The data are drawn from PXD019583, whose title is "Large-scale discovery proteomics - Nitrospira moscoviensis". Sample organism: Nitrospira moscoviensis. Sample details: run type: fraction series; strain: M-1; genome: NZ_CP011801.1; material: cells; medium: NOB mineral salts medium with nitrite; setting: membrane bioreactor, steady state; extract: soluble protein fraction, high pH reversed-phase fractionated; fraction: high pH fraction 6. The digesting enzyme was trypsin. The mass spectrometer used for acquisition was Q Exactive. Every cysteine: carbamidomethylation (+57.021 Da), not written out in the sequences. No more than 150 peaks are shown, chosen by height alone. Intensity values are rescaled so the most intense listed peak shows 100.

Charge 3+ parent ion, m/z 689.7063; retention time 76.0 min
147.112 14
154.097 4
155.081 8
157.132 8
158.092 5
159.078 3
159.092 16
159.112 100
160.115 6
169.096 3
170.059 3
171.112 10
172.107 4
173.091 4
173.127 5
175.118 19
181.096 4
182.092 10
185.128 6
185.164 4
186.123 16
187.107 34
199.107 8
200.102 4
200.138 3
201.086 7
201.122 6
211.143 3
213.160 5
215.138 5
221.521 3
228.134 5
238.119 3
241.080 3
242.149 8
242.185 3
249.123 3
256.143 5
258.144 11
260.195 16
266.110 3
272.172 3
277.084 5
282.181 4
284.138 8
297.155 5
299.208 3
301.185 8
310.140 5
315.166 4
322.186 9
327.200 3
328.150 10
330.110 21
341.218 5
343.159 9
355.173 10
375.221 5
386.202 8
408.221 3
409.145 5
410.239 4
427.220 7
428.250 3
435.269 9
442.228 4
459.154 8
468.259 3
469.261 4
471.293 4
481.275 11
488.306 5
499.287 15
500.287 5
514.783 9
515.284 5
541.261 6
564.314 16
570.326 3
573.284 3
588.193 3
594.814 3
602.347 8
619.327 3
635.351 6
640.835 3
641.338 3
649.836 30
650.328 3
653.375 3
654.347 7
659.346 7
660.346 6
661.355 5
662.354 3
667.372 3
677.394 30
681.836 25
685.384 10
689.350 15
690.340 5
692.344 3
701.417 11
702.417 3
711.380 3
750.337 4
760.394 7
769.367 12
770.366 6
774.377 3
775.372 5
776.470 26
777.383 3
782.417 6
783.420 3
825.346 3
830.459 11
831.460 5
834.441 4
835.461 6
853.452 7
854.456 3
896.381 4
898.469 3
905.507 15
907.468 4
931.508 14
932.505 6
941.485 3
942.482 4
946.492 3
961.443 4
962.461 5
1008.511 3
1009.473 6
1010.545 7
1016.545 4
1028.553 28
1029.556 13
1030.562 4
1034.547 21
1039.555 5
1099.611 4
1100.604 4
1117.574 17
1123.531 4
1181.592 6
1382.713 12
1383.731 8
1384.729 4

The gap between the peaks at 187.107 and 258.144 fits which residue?
Measured gap 71.037 versus residue mass 71.037: a match to alanine (A).

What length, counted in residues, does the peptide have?
The peptide is 19 residues long.

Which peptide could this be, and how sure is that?
- SVAEGKLPWAPTEVNIDIK - 0.99

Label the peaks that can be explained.
159.112 -> a2; 187.107 -> b2; 1028.553 -> y9; 159.092 -> immonium W; 260.195 -> y2; 931.508 -> y8; 147.112 -> y1; 1029.556 -> y9 isotope; 1382.713 -> y12; 830.459 -> y7; 701.417 -> y6; 258.144 -> b3; 355.173 -> internal-PWA; 328.150 -> internal-PTE; 685.384 -> b7; 514.783 -> y9++; 343.159 -> internal-EVN; 602.347 -> y5; 386.202 -> internal-AEGK; 427.220 -> internal-PTEV; 1010.545 -> y9-H2O; 654.347 -> internal-PTEVNI; 541.261 -> internal-PTEVN; 932.505 -> y8 isotope; 160.115 -> a2 isotope; 831.460 -> y7 isotope; 297.155 -> internal-EGK-H2O; 375.221 -> y3; 1039.555 -> b10; 488.306 -> y4; 310.140 -> internal-PTE-H2O; 515.284 -> y9++ isotope; 315.166 -> internal-EGK; 1030.562 -> y9 2nd isotope; 442.228 -> internal-VNID; 242.185 -> y2-H2O; 619.327 -> b12++; 702.417 -> y6 isotope; 327.200 -> internal-VNI; 468.259 -> internal-LPWA; 169.096 -> b2-H2O; 667.372 -> b7-H2O; 428.250 -> internal-EGKL; 299.208 -> internal-GKL